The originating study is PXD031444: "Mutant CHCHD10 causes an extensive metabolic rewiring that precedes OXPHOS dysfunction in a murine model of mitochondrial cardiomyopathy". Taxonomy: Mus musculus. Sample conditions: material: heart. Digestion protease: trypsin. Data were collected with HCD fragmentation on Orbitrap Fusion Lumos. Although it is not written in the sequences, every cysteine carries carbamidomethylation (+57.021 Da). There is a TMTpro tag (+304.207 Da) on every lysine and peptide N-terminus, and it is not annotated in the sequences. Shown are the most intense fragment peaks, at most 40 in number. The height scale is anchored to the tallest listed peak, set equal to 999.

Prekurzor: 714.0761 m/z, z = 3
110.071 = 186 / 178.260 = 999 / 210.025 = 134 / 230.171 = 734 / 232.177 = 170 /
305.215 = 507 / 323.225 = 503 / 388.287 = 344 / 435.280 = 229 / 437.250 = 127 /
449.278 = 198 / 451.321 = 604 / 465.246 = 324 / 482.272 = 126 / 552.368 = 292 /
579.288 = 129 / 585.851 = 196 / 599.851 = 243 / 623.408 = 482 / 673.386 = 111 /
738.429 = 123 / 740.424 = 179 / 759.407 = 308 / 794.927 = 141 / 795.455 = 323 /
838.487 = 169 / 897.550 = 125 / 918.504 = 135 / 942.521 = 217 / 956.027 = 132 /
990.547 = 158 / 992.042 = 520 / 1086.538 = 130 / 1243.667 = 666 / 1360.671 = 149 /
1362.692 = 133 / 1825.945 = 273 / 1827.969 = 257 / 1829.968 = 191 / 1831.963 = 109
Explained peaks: 305.215 (whole tag), 437.250 (a1), 449.278 (b2^2), 451.321 (y1), 465.246 (b1), 552.368 (y2), 599.851 (b5^2), 623.408 (y3), 673.386 (b6^2), 738.429 (y4), 759.407 (b8^2), 794.927 (b9^2), 795.455 (y5), 838.487 (y10^2), 897.550 (b2), 942.521 (y6), 1243.667 (y9)
Assignment: CKPGFFGDATK
ID confidence: 99%
Runners-up: nothing close
Chemical formula: C79[13C]21H157N17[15N]6O25S
Intensity explained: 45%
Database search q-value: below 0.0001
Protein: Basement membrane-specific heparan sulfate proteoglycan core protein (Hspg2, Q05793)
Residues: 795-805
Organism: Mus musculus
Neutral mass: 2139.206 Da
Residues whose order the peaks leave open: P3-F5